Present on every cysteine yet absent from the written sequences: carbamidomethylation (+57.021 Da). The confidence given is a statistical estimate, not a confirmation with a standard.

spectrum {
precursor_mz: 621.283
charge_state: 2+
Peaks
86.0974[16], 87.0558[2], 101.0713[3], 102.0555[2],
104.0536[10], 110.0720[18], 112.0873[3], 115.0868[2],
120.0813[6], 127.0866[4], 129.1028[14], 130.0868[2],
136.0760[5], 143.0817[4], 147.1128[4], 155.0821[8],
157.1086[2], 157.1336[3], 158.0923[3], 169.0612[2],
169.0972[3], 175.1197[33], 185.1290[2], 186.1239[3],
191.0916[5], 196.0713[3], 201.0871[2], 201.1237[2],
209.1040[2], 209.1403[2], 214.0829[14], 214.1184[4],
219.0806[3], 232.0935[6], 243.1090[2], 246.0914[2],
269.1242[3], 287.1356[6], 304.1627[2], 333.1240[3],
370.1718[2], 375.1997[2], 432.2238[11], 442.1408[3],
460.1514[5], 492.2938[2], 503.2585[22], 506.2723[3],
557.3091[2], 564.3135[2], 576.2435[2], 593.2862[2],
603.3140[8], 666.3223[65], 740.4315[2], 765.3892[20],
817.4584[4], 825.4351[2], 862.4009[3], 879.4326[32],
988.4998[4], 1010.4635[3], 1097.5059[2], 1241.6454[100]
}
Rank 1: GSSMNVYAGAER [0.99]
Modifications: none
Formula: C50H80N16O19S
Monoisotopic mass: 1240.5506 Da
Bond coverage: 10 of 11
Precursor neutral mass: 1240.551 Da
Order not shown by the fragments: G1-S2
Peak assignments:
y1 175.1197
y2 304.1627
y3 375.1997
y4 432.2238
y5 503.2585
y6 666.3223
y7 765.3892
y8 879.4326
y10 1097.5059
b3 232.0935
b6 576.2435
y1-H2O 157.1086
y1-NH3 158.0923
y2-NH3 287.1356
y8-NH3 862.4009
b3-H2O 214.0829
b5-NH3 460.1514
internal-NV-CO 186.1239
internal-AE 201.0871
internal-NV 214.1184
internal-SM 219.0806
internal-MN 246.0914
internal-SMN 333.1240
imm(N) 87.0558
imm(E) 102.0555
imm(M) 104.0536
imm(R-NH3) 112.0873
imm(Y) 136.0760

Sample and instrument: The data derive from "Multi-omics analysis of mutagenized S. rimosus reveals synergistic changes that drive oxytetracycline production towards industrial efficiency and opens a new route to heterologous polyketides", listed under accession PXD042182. In terms of species, the sample is from Streptomyces rimosus subsp. rimosus. Sample conditions: material: cells. The peptides come from proteins digested with trypsin. Analysis was carried out on Q Exactive HF. Note that fragments of known charge are reported as if singly charged.